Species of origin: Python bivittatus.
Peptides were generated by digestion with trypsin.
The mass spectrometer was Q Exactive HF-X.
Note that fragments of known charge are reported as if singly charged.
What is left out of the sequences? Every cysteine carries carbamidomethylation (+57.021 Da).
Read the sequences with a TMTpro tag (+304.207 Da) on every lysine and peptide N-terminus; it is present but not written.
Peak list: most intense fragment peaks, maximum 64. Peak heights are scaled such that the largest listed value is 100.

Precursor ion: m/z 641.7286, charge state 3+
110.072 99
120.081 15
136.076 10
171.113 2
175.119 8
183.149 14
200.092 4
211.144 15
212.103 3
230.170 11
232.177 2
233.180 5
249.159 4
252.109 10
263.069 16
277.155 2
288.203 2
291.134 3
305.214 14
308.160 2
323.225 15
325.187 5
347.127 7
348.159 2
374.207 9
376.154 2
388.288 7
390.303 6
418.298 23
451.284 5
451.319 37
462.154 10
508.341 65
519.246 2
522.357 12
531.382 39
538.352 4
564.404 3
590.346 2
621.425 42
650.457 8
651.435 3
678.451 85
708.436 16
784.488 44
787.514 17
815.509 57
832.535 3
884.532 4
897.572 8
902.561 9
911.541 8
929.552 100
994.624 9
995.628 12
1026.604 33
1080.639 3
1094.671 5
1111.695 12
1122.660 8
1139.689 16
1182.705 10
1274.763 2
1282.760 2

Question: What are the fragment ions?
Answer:
y1 +K 451.32
y2 +G 508.34
y3 +I 621.43
y4 +Y 784.49
y5 +L 897.57
y6 +P 994.62
b1 +L 418.30
b2 +L 531.38
b3 +F 678.45
b4 +H 815.51
b5 +N 929.55
b6 +P 1026.60
b7 +L 1139.69
b5-H2O 911.54
b7-NH3 1122.66
a1 390.30
a3 650.46
a4 787.51
a7 1111.70
IG internal 171.11
PL-CO internal 183.15
PL internal 211.14
NP internal 212.10
LY-CO internal 249.16
HN internal 252.11
LY internal 277.16
NPL internal 325.19
PLY internal 374.21
imm. H 110.07
imm. F 120.08
imm. Y 136.08
tag ion 305.21

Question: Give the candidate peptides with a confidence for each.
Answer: LLFHNPLYIGK (confidence 0.99)

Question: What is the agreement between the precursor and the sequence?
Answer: Against the calculated m/z of 641.7286, the error is 0.0 ppm.

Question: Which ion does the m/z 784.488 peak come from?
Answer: m/z 784.488 = y4; the last 4 residues (YIGK), charge 1+.

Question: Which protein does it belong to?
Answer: Myotubularin-related protein 10 (MTMR10, A0A9F2KUN5), residues 541 to 551.